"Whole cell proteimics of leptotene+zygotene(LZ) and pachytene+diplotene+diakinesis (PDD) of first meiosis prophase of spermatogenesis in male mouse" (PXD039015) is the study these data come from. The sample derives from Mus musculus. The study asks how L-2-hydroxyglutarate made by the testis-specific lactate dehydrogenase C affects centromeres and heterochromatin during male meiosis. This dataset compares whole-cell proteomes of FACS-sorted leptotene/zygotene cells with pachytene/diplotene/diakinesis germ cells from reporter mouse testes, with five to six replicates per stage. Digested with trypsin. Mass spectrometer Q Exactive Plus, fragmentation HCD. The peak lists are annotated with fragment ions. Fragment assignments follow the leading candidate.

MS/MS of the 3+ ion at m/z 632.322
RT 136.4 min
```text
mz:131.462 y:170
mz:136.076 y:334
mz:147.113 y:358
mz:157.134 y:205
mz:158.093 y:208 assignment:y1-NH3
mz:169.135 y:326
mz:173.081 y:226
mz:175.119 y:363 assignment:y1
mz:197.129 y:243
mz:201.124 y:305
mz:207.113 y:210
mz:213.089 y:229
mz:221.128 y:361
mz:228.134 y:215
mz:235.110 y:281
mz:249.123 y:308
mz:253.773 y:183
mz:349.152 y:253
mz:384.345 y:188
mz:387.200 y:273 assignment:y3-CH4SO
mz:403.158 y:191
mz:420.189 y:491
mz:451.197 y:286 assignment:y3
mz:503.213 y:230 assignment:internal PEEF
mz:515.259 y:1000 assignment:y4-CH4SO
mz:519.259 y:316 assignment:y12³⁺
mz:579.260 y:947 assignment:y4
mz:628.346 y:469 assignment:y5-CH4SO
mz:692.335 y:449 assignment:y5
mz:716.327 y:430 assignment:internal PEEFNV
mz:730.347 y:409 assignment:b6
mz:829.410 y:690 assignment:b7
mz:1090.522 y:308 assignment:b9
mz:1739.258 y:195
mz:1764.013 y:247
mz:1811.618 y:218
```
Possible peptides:
#1 IPEEFNVFNLIQEM(ox)R (confidence 99%)
Mods: oxidation on M14 | Calculated monoisotopic mass: 1893.9295 Da | Share of listed intensity explained: 53% | Bonds covered: 8 of 14 | Taxon: Mus musculus | Order not fixed by the main ion series: I1-E3, E4-N6, F8-N9, E13-M14